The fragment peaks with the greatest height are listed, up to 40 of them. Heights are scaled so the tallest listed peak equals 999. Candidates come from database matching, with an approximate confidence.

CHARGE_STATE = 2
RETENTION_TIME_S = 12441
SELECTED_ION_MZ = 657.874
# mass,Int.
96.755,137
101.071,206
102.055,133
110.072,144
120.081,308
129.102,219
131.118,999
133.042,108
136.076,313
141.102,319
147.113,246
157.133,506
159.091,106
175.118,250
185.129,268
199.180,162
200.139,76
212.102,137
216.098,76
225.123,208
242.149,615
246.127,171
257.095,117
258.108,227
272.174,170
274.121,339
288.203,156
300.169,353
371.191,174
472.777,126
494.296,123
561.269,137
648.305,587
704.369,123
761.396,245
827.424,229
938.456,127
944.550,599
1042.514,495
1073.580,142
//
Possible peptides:
  IQEPLFQQLAK (90%)
PTMs: none; Matched intensity: 30%; Bond coverage: 3 of 10; From protein: Serine/threonine protein phosphatase 2A regulatory subunit (TRIADDRAFT_27264, B3RZ38); Position in protein: 336-346; Neutral mass: 1313.733 Da; Order taken from the database: I1-Q2, P4-A10
Fragment assignments: 242.15 is b2 | 944.55 is y8 | 120.08 is immonium F | 147.11 is y1 | 129.10 is y1-H2O | 225.12 is b2-NH3 | 101.07 is immonium Q | 371.19 is b3 | 1073.58 is y9 | 102.06 is immonium E | 472.78 is y8++ | 200.14 is y2-H2O

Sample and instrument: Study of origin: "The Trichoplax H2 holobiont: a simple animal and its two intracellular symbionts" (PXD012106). The specimen is from Trichoplax sp. H2. Recorded for this sample: material: whole animals. Protease for the digest: trypsin. Instrument: Q Exactive, HCD.